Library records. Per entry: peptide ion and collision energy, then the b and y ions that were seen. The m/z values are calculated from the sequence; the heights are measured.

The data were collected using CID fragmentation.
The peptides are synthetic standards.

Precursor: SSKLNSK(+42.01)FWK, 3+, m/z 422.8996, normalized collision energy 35
-----
* 147.11 -> 14 <y1>
* 175.07 -> 12 <b2>
* 240.63 -> 5 <y3^2>
* 265.65 -> 2 <b5^2>
* 303.17 -> 4 <b3>
* 309.17 -> 4 <b6^2>
* 325.69 -> 8 <y4^2>
* 333.19 -> 22 <y2>
* 369.20 -> 32 <y5^2>
* 394.22 -> 100 <b7^2>
* 416.25 -> 10 <b4>
* 467.75 -> 5 <b8^2>
* 480.26 -> 82 <y3>
* 482.77 -> 6 <y7^2>
* 530.29 -> 15 <b5>
* 546.81 -> 64 <y8^2>
* 560.79 -> 11 <b9^2>
* 590.33 -> 41 <y9^2>
* 617.33 -> 8 <b6>
* 650.37 -> 10 <y4>
* 737.40 -> 4 <y5>
* 787.43 -> 3 <b7>
* 934.50 -> 2 <b8>
* 964.53 -> 1 <y7>
-----

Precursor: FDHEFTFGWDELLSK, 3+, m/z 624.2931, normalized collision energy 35
-----
* 234.14 -> 14 <y2>
* 347.23 -> 10 <y3>
* 352.69 -> 2 <y6^2>
* 389.16 -> 4 <b6^2>
* 400.16 -> 3 <b3>
* 445.73 -> 23 <y7^2>
* 460.31 -> 16 <y4>
* 462.70 -> 11 <b7^2>
* 474.25 -> 38 <y8^2>
* 491.21 -> 19 <b8^2>
* 529.20 -> 5 <b4>
* 547.78 -> 20 <y9^2>
* 584.25 -> 32 <b9^2>
* 589.36 -> 27 <y5>
* 598.30 -> 7 <y10^2>
* 641.76 -> 29 <b10^2>
* 671.84 -> 2 <y11^2>
* 676.27 -> 6 <b5>
* 704.38 -> 100 <y6>
* 706.28 -> 20 <b11^2>
* 736.36 -> 2 <y12^2>
* 762.83 -> 18 <b12^2>
* 777.32 -> 23 <b6>
* 804.89 -> 1 <y13^2>
* 819.37 -> 39 <b13^2>
* 862.88 -> 16 <b14^2>
* 890.46 -> 33 <y7>
* 924.39 -> 29 <b7>
* 947.48 -> 46 <y8>
* 981.41 -> 25 <b8>
* 1094.55 -> 3 <y9>
* 1167.49 -> 2 <b9>
-----

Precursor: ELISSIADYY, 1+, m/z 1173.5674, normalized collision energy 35
-----
* 443.25 -> 8 <b4>
* 530.28 -> 9 <b5>
* 643.37 -> 17 <b6>
* 644.29 -> 15 <y5>
* 714.40 -> 15 <b7>
* 731.32 -> 32 <y6>
* 829.43 -> 48 <b8>
* 992.49 -> 100 <b9>
-----

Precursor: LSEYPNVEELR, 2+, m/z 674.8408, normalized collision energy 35
-----
* 201.12 -> 2 <b2>
* 288.20 -> 3 <y2>
* 330.17 -> 8 <b3>
* 380.20 -> 5 <y6^2>
* 417.25 -> 4 <y3>
* 428.73 -> 12 <y7^2>
* 493.23 -> 17 <b4>
* 510.26 -> 10 <y8^2>
* 546.29 -> 13 <y4>
* 574.78 -> 5 <y9^2>
* 618.30 -> 5 <y10^2>
* 645.36 -> 2 <y5>
* 759.40 -> 4 <y6>
* 803.39 -> 4 <b7>
* 856.45 -> 100 <y7>
* 932.44 -> 1 <b8>
* 1019.52 -> 19 <y8>
* 1061.48 -> 2 <b9>
* 1148.56 -> 6 <y9>
* 1235.59 -> 2 <y10>
-----

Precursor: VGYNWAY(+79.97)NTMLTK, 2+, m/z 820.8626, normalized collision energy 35
-----
* 248.16 -> 4 <y2>
* 320.16 -> 1 <b3>
* 361.24 -> 8 <y3>
* 434.20 -> 10 <b4>
* 475.71 -> 1 <y7^2>
* 492.29 -> 15 <y4>
* 511.22 -> 5 <y8^2>
* 593.33 -> 9 <y5>
* 604.26 -> 9 <y9^2>
* 620.28 -> 10 <b5>
* 661.29 -> 16 <y10^2>
* 691.32 -> 7 <b6>
* 707.38 -> 14 <y6>
* 742.82 -> 18 <y11^2>
* 771.33 -> 100 <y12^2>
* 934.35 -> 6 <b7>
* 950.41 -> 30 <y7>
* 1021.44 -> 61 <y8>
* 1048.39 -> 3 <b8>
* 1149.44 -> 4 <b9>
* 1207.52 -> 35 <y9>
* 1280.48 -> 5 <b10>
* 1321.56 -> 9 <y10>
* 1393.56 -> 5 <b11>
* 1494.61 -> 4 <b12>
-----